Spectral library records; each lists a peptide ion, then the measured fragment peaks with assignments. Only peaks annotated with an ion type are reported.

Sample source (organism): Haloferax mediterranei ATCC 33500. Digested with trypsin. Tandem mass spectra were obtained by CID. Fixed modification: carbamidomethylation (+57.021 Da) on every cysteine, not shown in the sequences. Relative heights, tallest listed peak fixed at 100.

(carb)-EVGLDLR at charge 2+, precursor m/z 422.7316
- [72.080 45] = imm. V
- [84.045 11] = imm. E-18
- [86.096 18] = imm. L/I
- [102.054 16] = imm. E
- [145.058 38] = a(1)
- [173.056 100] = b(1)
- [175.118 15] = y(1)
- [288.202 29] = y(2)
- [329.145 23] = b(3)
- [403.229 28] = y(3)
- [516.310 25] = y(4)
- [573.333 52] = y(5)
- [672.403 39] = y(6)
Certainty: 0.90

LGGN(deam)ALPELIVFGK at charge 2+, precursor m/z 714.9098
- [86.094 44] = imm. L/I
- [87.098 7] = imm. L/I M+1
- [171.109 24] = b(2)
- [204.135 10] = y(2)
- [228.128 16] = b(3)
- [301.112 11] = internal GGN(deam)A
- [351.204 20] = y(3)
- [386.200 43] = a(5)
- [414.196 64] = b(5)
- [450.263 13] = y(4)
- [508.319 12] = y(9)^2
- [509.268 19] = b(6)-18
- [527.286 100] = b(6)
- [563.345 9] = y(5)
- [658.360 7] = y(13)^2
- [902.542 97] = y(8)
- [979.535 6] = b(10)
- [1015.604 31] = y(9)
- [1086.634 16] = y(10)
Certainty: 0.98